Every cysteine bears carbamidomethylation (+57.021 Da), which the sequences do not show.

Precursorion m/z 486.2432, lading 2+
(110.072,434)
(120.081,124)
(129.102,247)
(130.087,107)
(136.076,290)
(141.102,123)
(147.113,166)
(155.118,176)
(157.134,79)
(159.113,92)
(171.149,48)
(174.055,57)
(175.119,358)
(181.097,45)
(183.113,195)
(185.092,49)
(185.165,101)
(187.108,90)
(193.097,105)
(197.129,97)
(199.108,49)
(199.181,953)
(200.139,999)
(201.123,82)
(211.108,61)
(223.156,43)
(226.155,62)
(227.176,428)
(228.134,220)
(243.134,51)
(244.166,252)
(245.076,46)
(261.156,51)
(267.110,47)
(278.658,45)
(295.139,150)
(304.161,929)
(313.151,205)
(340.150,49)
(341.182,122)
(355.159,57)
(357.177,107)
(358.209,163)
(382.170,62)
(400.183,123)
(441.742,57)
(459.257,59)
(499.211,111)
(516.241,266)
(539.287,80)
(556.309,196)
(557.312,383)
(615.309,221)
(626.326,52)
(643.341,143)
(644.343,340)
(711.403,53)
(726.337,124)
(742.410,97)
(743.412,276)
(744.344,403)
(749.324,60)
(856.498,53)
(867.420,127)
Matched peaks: 175.119 = y1 +R | 304.161 = y2 +E | 516.241 = y4 +PD | 615.309 = y5 +V | 228.134 = b2 +NI | 357.177 = b3 +E | 499.211 = y4-NH3 | 726.337 = y6-H2O | 211.108 = b2-NH3 | 340.150 = b3-NH3 | 200.139 = a2
First choice: NIEVPDER [0.98]
Formula: C40H66N12O16; Mass error: -0.1 ppm; Bonds covered: 5 of 7; Observed mass: 970.472 Da

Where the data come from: Organisms in this study: Spodoptera frugiperda and Trichoplusia ni. Sample details: strain: Sf21; material: cells; extract: tryptic peptides, high pH reversed-phase prefractionated; method: MaxQuant Andromeda peak list, HCD FTMS. The proteins were cleaved with trypsin. Where isotope peaks gave a fragment's charge, it was converted to its singly charged m/z.